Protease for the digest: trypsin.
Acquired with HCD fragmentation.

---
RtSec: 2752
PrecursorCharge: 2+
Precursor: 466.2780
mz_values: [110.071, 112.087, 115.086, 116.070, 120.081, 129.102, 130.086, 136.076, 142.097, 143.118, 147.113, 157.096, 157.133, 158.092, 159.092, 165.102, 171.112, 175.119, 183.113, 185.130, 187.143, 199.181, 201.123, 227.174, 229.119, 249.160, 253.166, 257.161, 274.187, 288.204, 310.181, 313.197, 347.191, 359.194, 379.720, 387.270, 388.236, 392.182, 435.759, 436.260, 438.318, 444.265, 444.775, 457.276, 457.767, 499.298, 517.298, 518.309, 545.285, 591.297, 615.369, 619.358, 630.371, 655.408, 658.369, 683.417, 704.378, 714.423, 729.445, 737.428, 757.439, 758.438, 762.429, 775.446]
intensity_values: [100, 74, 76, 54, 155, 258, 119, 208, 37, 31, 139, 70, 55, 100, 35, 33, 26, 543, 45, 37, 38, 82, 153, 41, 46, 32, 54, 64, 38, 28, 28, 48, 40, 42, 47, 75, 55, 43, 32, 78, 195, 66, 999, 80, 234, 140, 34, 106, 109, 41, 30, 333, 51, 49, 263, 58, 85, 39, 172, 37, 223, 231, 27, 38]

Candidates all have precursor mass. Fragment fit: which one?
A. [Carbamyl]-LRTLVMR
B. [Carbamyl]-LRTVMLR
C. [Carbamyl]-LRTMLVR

C ([Carbamyl]-LRTMLVR). Matched ions (b and y): 9 for A, 11 for B and 13 for C.

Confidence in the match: 85%
Ions assigned:
mz,ion
175.119,y1
619.358,y5
658.369,b5
129.102,a1
457.767,prec-NH3^2
758.438,y6-NH3
757.439,b6
729.445,a6
545.285,b4
518.309,y4
158.092,y1-NH3
457.276,prec-H2O^2
387.270,y3
112.087,imm(R-NH3)
157.096,b1
257.161,y2-NH3
388.236,y6^2
630.371,a5
313.197,b2
379.720,y6-NH3^2
274.187,y2
775.446,y6
310.181,y5^2